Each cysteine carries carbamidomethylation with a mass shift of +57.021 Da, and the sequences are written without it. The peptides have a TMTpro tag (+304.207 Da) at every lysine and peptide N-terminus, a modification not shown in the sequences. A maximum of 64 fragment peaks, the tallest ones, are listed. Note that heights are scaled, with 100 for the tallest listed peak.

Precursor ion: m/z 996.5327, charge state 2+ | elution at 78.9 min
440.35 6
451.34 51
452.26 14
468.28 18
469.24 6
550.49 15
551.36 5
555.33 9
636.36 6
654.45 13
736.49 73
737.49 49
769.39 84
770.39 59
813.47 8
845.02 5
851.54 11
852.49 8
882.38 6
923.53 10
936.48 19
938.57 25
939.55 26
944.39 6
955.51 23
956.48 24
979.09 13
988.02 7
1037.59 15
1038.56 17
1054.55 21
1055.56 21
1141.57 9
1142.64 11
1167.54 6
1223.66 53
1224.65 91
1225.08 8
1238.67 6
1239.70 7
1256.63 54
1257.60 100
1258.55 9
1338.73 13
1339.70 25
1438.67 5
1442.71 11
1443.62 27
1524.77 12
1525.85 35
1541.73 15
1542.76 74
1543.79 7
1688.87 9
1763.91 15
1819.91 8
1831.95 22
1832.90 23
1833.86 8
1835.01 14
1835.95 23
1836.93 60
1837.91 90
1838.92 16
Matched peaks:
y1 +K	451.34
y2 +V	550.49
y3 +W	736.49
y4 +D	851.54
y5 +S	938.57
y6 +V	1037.59
y8 +GE	1223.66
y9 +D	1338.73
y11 +SV	1524.77
b1 +Y	468.28
b2 +S	555.33
b3 +V	654.45
b4 +D	769.39
b6 +GE	955.51
b7 +V	1054.55
b8 +S	1141.57
b9 +D	1256.63
b10 +W	1442.71
b11 +V	1541.73
b3-H2O	636.36
b9-H2O	1238.67
a1	440.35
y1+i	452.26
b1+i	469.24
y2+i	551.36
Peptide: YSVDGEVSDWVK (99%)
Modified residues: only the fixed ones | Formula: C78[13C]14H140N16[15N]4O28 | Calculated mass: 1991.0497 Da | Mass error: +0.6 ppm | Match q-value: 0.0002 | From protein: Putative secreted protease (KY5_3060c, A0A291Q939) | Residues: 207-218 | Residues whose order the peaks leave open: G5-E6

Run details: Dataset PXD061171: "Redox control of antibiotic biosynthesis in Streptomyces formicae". Source organism: Streptomyces formicae. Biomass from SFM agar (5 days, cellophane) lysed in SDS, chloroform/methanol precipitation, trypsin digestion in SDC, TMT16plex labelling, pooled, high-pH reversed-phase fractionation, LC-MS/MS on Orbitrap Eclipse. The sample: material: whole-cell biomass; medium: SFM agar; time: 5 days growth. Proteins were digested with trypsin. Spectra were recorded on Orbitrap Eclipse using CID fragmentation. MS2 resolution: low (0.5 m/z tolerance).